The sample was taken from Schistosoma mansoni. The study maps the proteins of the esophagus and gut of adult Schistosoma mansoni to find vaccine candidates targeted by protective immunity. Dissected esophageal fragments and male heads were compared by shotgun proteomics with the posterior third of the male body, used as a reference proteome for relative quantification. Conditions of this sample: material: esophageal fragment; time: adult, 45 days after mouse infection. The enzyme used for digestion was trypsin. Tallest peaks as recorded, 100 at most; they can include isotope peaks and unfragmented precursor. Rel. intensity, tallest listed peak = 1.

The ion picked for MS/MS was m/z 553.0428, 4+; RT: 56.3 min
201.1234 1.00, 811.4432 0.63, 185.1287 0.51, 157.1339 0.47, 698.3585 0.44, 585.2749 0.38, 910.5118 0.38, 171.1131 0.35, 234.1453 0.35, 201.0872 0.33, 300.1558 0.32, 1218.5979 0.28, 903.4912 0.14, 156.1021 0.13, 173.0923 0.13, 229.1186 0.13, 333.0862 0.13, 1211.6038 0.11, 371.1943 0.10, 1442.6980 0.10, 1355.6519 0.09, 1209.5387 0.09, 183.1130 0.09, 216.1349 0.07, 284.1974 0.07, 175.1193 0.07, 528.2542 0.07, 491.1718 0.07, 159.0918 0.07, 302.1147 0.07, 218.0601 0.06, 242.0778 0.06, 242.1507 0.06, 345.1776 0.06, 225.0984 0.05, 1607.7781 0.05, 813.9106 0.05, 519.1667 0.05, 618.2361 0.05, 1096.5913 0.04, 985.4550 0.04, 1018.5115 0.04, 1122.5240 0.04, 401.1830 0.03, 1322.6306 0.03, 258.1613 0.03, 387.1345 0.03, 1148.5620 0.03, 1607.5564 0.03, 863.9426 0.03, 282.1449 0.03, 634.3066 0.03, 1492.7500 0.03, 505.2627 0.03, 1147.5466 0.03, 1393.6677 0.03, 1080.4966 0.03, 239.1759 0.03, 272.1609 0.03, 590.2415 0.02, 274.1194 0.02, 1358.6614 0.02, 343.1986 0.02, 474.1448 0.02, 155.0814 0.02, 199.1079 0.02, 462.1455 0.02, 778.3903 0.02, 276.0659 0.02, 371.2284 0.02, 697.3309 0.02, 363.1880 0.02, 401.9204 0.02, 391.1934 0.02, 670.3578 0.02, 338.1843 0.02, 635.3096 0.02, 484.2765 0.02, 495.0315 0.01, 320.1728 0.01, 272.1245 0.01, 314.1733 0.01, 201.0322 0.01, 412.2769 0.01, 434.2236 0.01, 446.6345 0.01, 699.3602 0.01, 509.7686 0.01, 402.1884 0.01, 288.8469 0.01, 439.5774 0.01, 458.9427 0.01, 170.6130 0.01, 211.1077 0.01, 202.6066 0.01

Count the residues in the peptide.
Length: 21 residues.

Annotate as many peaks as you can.
y2 234.15 | y3 363.19 | y4 434.22 | y5 505.26 | y6 634.31 | y8 903.49 | y9 1018.51 | y9++ 509.77 | y11 1218.60 | y12 1355.65 | y13 1442.70 | y14++ 778.39 | y15++ 813.91 | b2 185.13 | b3 284.20 | b5 484.28 | y2-H2O 216.13 | y3-H2O 345.18 | y3-H2O++ 173.09 | a2 157.13 | internal-AVA 242.15 | internal-EAA 272.12 | internal-ALS 272.16 | internal-VAE-H2O 282.14 | internal-VAE 300.16 | internal-IEA 314.17 | internal-LSH-H2O 320.17 | internal-LSH 338.18 | internal-AVAE 371.19 | internal-VALS 371.23 | y6 isotope 635.31

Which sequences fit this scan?
LAVAEVALSHAEDRIEAAESK [almost certain, 99%]
Another precursor seems to contribute: DIGC(cam)DWVILGHSER, 3+, precursor 552.93. Ions: y1 175.12 | b2 229.12 | y3 391.19 | y4 528.25 | y5 585.27 | y6 698.36 | y7 811.44 | y8 910.51 | y9 1096.59